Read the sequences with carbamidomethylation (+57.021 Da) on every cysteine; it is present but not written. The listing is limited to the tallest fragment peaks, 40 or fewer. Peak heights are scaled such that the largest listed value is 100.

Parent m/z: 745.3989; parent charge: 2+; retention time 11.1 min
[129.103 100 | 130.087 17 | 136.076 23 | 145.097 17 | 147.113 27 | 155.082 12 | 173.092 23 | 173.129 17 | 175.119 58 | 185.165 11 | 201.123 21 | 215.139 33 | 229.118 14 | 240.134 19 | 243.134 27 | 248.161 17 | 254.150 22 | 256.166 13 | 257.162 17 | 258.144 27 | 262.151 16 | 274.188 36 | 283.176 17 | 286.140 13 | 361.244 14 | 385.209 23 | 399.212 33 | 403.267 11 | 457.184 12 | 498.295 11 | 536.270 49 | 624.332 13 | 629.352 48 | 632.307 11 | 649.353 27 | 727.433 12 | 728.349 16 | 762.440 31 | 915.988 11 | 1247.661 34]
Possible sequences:
#1 IESGGGNILIHHSR [almost certain]
Calculated monoisotopic mass: 1488.7797 Da
Mass error: +2.4 ppm
Explained intensity: 34%
Backbone bonds with an ion: 7 of 13
Measured neutral mass: 1488.783 Da
Fragment ions:
[129.103 100 = unknown | 130.087 17 = unknown | 136.076 23 = unknown | 145.097 17 = unknown | 147.113 27 = unknown | 155.082 12 = unknown | 173.092 23 = unknown | 173.129 17 = unknown | 175.119 58 = y1 | 185.165 11 = unknown | 201.123 21 = unknown | 215.139 33 = a2 | 229.118 14 = unknown | 240.134 19 = unknown | 243.134 27 = b2 | 248.161 17 = unknown | 254.150 22 = unknown | 256.166 13 = unknown | 257.162 17 = unknown | 258.144 27 = unknown | 262.151 16 = y2 | 274.188 36 = unknown | 283.176 17 = unknown | 286.140 13 = unknown | 361.244 14 = unknown | 385.209 23 = unknown | 399.212 33 = y3 | 403.267 11 = unknown | 457.184 12 = unknown | 498.295 11 = unknown | 536.270 49 = y4 | 624.332 13 = y12²⁺ | 629.352 48 = unknown | 632.307 11 = unknown | 649.353 27 = y5 | 727.433 12 = unknown | 728.349 16 = unknown | 762.440 31 = y6 | 915.988 11 = unknown | 1247.661 34 = y12]

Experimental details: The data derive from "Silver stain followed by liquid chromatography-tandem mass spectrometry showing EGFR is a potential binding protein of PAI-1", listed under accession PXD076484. The sample was prepared from Homo sapiens. The digesting enzyme was trypsin. The instrument in this experiment was Q Exactive Plus; ions were fragmented by HCD.